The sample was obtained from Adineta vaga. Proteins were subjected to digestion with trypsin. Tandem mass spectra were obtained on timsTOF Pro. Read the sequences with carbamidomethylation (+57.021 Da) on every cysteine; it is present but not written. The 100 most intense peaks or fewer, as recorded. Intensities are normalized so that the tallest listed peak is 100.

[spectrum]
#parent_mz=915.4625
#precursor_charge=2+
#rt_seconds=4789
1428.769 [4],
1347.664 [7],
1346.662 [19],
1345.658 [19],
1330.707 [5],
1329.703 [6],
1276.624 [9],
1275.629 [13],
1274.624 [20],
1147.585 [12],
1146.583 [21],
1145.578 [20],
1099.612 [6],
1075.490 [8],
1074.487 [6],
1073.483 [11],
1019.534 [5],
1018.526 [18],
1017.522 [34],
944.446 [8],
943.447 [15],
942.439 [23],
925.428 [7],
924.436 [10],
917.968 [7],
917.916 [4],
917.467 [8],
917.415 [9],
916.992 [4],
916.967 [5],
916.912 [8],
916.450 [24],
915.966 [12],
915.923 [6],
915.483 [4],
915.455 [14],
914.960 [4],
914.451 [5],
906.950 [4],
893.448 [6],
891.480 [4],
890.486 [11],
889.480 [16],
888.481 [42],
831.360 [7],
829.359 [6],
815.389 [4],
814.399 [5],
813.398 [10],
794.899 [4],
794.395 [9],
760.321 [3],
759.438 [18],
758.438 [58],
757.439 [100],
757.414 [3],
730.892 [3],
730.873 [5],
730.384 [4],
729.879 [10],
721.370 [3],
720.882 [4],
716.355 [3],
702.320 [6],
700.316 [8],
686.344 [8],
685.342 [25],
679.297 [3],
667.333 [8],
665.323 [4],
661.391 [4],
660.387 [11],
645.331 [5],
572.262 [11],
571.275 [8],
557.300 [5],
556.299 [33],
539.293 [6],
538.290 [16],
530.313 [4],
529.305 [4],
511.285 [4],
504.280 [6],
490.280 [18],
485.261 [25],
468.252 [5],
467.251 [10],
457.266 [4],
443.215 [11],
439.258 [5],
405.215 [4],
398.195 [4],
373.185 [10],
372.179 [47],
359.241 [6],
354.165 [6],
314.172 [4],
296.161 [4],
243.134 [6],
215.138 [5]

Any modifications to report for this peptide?
None to report.

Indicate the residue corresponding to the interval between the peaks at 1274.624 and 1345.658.
The separation is 71.034, consistent with alanine (A) at residue mass 71.037.

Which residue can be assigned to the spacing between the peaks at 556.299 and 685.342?
The residue matching the gap of 129.043 is glutamate (E), residue mass 129.043.

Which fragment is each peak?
[(359.241, "y3 +ALR"), (490.280, "y4 +M"), (660.387, "y6 +GL"), (757.439, "y7 +P"), (888.481, "y8 +M"), (1017.522, "y9 +E"), (1145.578, "y10 +Q"), (1274.624, "y11 +E"), (1345.658, "y12 +A"), (729.879, "y13^2 +I"), (794.395, "y14^2 +E"), (243.134, "b2 +EI"), (372.179, "b3 +E"), (485.261, "b4 +I"), (556.299, "b5 +A"), (685.342, "b6 +E"), (813.398, "b7 +Q"), (942.439, "b8 +E"), (1073.483, "b9 +M"), (721.370, "y13-NH3^2"), (354.165, "b3-H2O"), (467.251, "b4-H2O"), (538.290, "b5-H2O"), (667.333, "b6-H2O"), (924.436, "b8-H2O"), (215.138, "a2"), (457.266, "a4"), (914.451, "a8"), (906.950, "precursor-NH3^2"), (915.455, "precursor^2"), (296.161, "int EIA-H2O"), (314.172, "int EIA"), (443.215, "int EIAE"), (373.185, "b3 M+1"), (468.252, "b4-H2O M+1"), (539.293, "b5-H2O M+1"), (557.300, "b5 M+1"), (661.391, "y6 M+1"), (686.344, "b6 M+1"), (730.384, "y13^2 M+1"), (730.892, "y13^2 M+2"), (758.438, "y7 M+1"), (759.438, "y7 M+2"), (794.899, "y14^2 M+1"), (814.399, "b7 M+1"), (889.480, "y8 M+1"), (890.486, "y8 M+2"), (943.447, "b8 M+1"), (944.446, "b8 M+2"), (1018.526, "y9 M+1"), (1019.534, "y9 M+2"), (1074.487, "b9 M+1"), (1075.490, "b9 M+2"), (1146.583, "y10 M+1"), (1147.585, "y10 M+2"), (1275.629, "y11 M+1"), (1276.624, "y11 M+2"), (1346.662, "y12 M+1"), (1347.664, "y12 M+2")]

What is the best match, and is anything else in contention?
1) EIEIAEQEMPGLMALR - 99%

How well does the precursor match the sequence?
Error +2.3 ppm vs. calculated m/z 915.4604.

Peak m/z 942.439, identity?
Assignment for m/z 942.439: b8, i.e. the first 8 residues (EIEIAEQE), charge 1+.

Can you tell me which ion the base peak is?
m/z 757.439 corresponds to y7, i.e. the last 7 residues (PGLMALR), charge 1+.